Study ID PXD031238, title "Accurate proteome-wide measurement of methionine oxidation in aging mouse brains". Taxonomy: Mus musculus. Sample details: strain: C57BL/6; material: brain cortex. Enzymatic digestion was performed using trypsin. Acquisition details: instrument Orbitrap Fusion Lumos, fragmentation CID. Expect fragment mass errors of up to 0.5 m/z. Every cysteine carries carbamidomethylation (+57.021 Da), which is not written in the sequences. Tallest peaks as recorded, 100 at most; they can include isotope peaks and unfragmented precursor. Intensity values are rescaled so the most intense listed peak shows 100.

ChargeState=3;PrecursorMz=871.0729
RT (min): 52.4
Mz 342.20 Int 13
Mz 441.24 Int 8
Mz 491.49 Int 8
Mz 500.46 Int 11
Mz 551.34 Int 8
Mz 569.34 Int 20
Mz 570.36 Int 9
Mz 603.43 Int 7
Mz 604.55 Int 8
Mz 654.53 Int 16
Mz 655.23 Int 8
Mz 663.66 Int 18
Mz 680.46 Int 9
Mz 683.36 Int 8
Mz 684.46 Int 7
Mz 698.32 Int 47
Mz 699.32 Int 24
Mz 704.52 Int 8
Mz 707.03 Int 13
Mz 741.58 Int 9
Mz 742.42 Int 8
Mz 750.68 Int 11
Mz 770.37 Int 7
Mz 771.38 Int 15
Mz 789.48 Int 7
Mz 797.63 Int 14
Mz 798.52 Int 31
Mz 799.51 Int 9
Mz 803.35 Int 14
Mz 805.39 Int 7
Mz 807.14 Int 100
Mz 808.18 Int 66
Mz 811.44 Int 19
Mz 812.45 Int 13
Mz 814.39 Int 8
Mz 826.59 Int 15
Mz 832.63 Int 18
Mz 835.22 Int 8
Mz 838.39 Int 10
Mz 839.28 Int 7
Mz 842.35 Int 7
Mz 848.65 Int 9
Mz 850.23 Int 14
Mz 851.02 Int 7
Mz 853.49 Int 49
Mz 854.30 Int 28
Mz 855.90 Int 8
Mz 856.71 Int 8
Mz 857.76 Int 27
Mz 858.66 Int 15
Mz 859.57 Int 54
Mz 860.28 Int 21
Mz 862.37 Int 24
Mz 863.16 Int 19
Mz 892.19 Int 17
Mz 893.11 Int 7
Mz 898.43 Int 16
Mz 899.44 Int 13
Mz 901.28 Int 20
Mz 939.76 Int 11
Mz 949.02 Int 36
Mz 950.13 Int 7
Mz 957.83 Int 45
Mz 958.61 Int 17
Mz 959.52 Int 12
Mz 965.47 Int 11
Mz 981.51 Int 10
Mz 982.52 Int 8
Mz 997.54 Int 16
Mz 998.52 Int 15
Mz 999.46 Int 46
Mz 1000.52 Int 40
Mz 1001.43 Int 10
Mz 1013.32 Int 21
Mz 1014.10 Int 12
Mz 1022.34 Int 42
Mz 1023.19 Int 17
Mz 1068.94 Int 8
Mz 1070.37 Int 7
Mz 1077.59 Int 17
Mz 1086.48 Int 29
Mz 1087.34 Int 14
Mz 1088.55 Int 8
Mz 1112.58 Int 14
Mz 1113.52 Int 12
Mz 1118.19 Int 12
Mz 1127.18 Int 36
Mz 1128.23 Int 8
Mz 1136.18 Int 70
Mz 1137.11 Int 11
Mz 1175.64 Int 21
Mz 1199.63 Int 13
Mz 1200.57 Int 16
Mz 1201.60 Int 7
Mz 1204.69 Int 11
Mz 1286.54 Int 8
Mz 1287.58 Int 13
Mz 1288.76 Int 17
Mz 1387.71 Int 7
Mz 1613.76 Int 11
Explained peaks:
y3+: 342.20
y4+: 441.24
b10++: 500.46
y5-H2O+: 551.34
y5+: 569.34
y5+ isotope: 570.36
b13-H2O++: 654.53
b13++: 663.66
b7+: 683.36
y6+: 698.32
y6+ isotope: 699.32
b14++: 707.03
b15-H2O++: 741.58
b15++: 750.68
b8+: 770.37
y14++: 807.14
y7+: 811.44
y15++: 857.76
b9+: 898.43
b17++: 901.28
b18++: 957.83
b10-H2O+: 981.51
b10-H2O+ isotope: 982.52
y8+: 997.54
b10+: 999.46
b19++: 1022.34
b20++: 1086.48
y9+: 1112.58
y9+ isotope: 1113.52
y10+: 1199.63
y11+: 1286.54
y12+: 1387.71
Putative IDs:
1. GDRPDAASQTPQTSSDWLEQVHSV, probability 99%
Modifications: none | Formula: C109H167N33O42 | Precursor error: +0.9 ppm | Intensity explained: 37% | Source protein: Ankyrin repeat and IBR domain-containing protein 1 (Ankib1, Q6ZPS6) | Location: 1062-1085 | Species: Mus musculus | Neutral mass: 2610.197 Da | Order taken from the database: G1-A7, P11-Q12, H22-V24